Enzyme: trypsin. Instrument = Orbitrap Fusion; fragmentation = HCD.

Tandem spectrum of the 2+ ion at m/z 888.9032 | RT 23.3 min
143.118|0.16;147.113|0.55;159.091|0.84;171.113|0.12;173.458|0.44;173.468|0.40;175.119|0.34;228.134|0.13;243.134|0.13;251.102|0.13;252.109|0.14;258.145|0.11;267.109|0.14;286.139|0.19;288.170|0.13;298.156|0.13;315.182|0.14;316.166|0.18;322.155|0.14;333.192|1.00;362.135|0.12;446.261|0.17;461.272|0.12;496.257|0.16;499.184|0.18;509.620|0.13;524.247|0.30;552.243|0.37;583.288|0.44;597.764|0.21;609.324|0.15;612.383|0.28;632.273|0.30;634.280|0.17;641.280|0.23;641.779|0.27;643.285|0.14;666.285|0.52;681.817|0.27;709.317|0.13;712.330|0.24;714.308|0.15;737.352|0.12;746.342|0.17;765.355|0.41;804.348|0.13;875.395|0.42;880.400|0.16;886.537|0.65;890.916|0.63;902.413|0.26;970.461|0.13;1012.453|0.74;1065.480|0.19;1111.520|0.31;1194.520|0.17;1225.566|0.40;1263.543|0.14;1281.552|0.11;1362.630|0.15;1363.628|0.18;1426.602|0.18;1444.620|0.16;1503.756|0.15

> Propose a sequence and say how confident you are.
VADEHNVHYESYWK, 0.99

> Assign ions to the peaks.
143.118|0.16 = a2;147.113|0.55 = y1;159.091|0.84 = imm. W;171.113|0.12 = b2;173.458|0.44 = ?;173.468|0.40 = ?;175.119|0.34 = ?;228.134|0.13 = ?;243.134|0.13 = ?;251.102|0.13 = int. SY;252.109|0.14 = int. HN;258.145|0.11 = a3;267.109|0.14 = int. EH;286.139|0.19 = b3;288.170|0.13 = ?;298.156|0.13 = ?;315.182|0.14 = y2-H2O;316.166|0.18 = y2-NH3;322.155|0.14 = ?;333.192|1.00 = y2;362.135|0.12 = ?;446.261|0.17 = ?;461.272|0.12 = ?;496.257|0.16 = y3;499.184|0.18 = ?;509.620|0.13 = ?;524.247|0.30 = a5;552.243|0.37 = b5;583.288|0.44 = y4;597.764|0.21 = b10++;609.324|0.15 = ?;612.383|0.28 = ?;632.273|0.30 = b11-H2O++;634.280|0.17 = ?;641.280|0.23 = b11++;641.779|0.27 = b11++ M+1;643.285|0.14 = ?;666.285|0.52 = b6;681.817|0.27 = y10++;709.317|0.13 = ?;712.330|0.24 = y5;714.308|0.15 = ?;737.352|0.12 = ?;746.342|0.17 = y11++;765.355|0.41 = b7;804.348|0.13 = ?;875.395|0.42 = y6;880.400|0.16 = ?;886.537|0.65 = ?;890.916|0.63 = ?;902.413|0.26 = b8;970.461|0.13 = ?;1012.453|0.74 = y7;1065.480|0.19 = b9;1111.520|0.31 = y8;1194.520|0.17 = b10;1225.566|0.40 = y9;1263.543|0.14 = b11-H2O;1281.552|0.11 = b11;1362.630|0.15 = y10;1363.628|0.18 = y10 M+1;1426.602|0.18 = b12-H2O;1444.620|0.16 = b12;1503.756|0.15 = ?

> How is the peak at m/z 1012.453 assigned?
Assignment for m/z 1012.453: y7, i.e. the last 7 residues (HYESYWK), charge 1+.

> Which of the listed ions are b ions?
b2, b3, b5, b6, b7, b8, b9, b10, b11 and b12.

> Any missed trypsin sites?
No missed cleavages.

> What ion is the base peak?
m/z 333.192 = y2; the last 2 residues (WK), charge 1+.